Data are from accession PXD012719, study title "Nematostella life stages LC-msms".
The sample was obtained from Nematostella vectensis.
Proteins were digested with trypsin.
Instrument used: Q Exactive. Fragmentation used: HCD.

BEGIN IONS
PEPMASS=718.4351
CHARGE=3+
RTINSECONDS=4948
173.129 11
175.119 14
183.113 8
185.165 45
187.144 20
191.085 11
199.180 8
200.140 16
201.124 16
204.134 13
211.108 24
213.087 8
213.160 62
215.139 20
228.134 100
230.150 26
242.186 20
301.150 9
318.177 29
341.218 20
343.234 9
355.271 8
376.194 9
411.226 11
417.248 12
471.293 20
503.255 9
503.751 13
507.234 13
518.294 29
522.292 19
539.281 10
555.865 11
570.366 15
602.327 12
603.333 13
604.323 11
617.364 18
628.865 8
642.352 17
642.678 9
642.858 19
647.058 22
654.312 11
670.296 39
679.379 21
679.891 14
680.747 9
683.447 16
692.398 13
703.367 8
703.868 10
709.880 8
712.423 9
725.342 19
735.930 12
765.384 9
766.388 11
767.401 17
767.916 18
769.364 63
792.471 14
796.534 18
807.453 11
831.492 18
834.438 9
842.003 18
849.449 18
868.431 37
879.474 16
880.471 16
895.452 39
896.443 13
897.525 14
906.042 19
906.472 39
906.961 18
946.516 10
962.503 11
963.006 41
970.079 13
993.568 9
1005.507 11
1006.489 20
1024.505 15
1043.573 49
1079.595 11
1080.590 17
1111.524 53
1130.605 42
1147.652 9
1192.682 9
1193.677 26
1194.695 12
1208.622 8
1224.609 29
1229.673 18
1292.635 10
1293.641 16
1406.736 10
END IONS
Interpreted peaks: 204.13 y2 +GK, 318.18 y3 +N, 417.25 y4 +V, 518.29 y5 +T, 617.36 y6 +V, 831.49 y8 +LT, 946.52 y9 +D, 1043.57 y10 +P, 522.29 y10++, 1130.61 y11 +S, 1229.67 y12 +V, 735.93 y14++ +IK, 792.47 y15++ +I, 842.00 y16++ +V, 906.04 y17++ +Q, 970.08 y18++ +K, 647.06 y18+++, 215.14 b2 +IT, 343.23 b3 +K, 471.29 b4 +Q, 570.37 b5 +V, 683.45 b6 +I, 796.53 b7 +I, 555.87 b10++ +KVS, 301.15 y3-NH3, 897.53 y17-NH3++, 187.14 a2, 712.42 precursor-H2O+++, 341.22 internal QVI, 355.27 internal IIK
First choice: ITKQVIIKVSPDLTVTVNGK (confident)
Chemical formula: C97H173N25O29
Calculated mass: 2152.2831 Da
Error: +0.2 ppm
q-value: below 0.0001
Source protein: Vitellogenin (NEMVEDRAFT_v1g205229, A7S177)
Species: Nematostella vectensis
Neutral mass: 2152.283 Da
Order not fixed by the main ion series: I1-T2, L13-T14, G19-K20